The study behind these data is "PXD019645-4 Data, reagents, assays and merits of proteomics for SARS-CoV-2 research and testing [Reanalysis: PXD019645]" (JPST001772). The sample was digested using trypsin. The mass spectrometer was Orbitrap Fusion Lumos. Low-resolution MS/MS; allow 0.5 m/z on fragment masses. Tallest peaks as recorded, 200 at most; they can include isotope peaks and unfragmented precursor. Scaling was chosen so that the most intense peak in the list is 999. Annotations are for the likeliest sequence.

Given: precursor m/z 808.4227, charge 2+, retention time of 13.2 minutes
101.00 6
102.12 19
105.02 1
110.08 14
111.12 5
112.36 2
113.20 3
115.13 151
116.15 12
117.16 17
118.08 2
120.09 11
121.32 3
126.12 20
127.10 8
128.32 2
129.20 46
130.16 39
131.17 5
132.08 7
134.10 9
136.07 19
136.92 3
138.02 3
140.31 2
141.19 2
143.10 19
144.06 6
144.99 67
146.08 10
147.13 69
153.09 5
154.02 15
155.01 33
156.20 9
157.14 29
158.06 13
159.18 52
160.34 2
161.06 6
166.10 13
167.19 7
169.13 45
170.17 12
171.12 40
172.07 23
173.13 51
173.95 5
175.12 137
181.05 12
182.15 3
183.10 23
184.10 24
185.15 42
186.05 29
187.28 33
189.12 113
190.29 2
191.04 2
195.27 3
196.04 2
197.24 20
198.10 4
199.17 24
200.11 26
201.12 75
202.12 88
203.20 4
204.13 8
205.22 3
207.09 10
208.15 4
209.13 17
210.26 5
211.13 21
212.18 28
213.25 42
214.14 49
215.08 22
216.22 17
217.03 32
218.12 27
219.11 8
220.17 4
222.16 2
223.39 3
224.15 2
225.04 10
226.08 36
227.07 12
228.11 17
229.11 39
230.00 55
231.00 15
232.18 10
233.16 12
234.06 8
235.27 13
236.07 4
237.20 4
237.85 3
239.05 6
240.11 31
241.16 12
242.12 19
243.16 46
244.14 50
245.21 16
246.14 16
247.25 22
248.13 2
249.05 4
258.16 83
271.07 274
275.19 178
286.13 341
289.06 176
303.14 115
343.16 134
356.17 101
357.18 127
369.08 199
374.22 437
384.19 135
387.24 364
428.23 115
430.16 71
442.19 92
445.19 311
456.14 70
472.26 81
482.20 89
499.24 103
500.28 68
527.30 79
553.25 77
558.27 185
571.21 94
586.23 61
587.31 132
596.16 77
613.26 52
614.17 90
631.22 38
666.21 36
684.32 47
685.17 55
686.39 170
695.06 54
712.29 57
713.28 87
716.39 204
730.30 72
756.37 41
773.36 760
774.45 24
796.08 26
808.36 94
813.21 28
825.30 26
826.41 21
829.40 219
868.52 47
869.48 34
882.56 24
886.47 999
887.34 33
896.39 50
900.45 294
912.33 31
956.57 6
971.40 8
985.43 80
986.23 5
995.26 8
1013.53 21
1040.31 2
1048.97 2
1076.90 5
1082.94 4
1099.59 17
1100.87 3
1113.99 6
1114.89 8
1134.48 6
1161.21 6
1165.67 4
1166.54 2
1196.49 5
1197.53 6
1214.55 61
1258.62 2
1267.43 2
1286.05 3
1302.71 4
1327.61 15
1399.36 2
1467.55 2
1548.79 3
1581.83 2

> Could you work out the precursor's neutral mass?
The m/z less the proton mass (1.00728), all multiplied by 2, is 1614.831 Da.

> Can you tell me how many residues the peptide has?
16 residues in total.

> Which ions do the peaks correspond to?
175.12 y1 +R; 303.14 y2 +Q; 374.22 y3 +A; 445.19 y4 +A; 558.27 y5 +I; 686.39 y6 +Q; 773.36 y7 +S; 886.47 y8 +L; 144.99 b2 +SG; 202.12 b3 +G; 289.06 b4 +S; 631.22 b7 +IDN; 730.30 b8 +V; 157.14 y1-18; 286.13 y2-17; 356.17 y3-18; 357.18 y3-17; 428.23 y4-17; 756.37 y7-17; 868.52 y8-18; 184.10 b3-18; 271.07 b4-18; 384.19 b5-18; 499.24 b6-18; 613.26 b7-18; 614.17 b7-17; 712.29 b8-18; 713.28 b8-17; 825.30 b9-18; 912.33 b10-18; 774.45 y7+i; 887.34 y8+i

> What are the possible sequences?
{"SGGSIDNVLSQIAAQR": 0.99}

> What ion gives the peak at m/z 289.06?
That peak, m/z 289.06, is b4: the first 4 residues (SGGS), charge 1+.